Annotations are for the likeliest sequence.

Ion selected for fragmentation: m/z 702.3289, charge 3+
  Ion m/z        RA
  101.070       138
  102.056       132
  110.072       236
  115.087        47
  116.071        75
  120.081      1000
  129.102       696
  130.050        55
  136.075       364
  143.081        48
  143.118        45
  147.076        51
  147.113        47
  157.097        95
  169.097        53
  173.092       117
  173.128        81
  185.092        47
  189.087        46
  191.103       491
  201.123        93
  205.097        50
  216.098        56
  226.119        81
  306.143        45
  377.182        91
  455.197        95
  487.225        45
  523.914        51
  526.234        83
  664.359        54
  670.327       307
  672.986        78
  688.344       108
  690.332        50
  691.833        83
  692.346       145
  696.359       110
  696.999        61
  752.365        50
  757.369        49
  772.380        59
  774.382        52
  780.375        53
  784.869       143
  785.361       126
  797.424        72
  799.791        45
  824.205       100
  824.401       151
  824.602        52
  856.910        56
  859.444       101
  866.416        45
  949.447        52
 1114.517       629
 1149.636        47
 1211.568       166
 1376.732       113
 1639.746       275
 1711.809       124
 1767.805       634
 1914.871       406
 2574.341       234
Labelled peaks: 191.103 y2 +TA, 670.327 b7, 757.369 b8 +S, 1114.517 b11 +KND, 1211.568 b12 +P, 784.869 b15^2 +PME, 1639.746 b16 +A, 1767.805 b18 +AG, 1914.871 b19 +F, 173.092 y2-H2O, 377.182 y4-H2O, 115.087 internal AA-CO, 143.081 internal AA, 205.097 internal GF, 306.143 internal GFT, 455.197 internal PPME, 526.234 internal PPMEA, 102.056 Imm-E, 120.081 Imm-F
Candidate sequences:
1. RGNVAGDSKNDPPMEAAGFTA (very likely)
PTMs: none; Share of listed intensity explained: 51%; Backbone bonds with an ion: 8 of 20; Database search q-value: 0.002; From protein: Elongation factor 1-alpha 1 (Eef1a1, P10126); Position in protein: 322-342; Protein's organism: Mus musculus

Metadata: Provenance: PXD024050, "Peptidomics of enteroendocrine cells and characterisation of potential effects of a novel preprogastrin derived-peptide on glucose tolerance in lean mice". Species of origin: Mus musculus. Digestion protocol: none (no protease). The spectra were recorded on Q Exactive.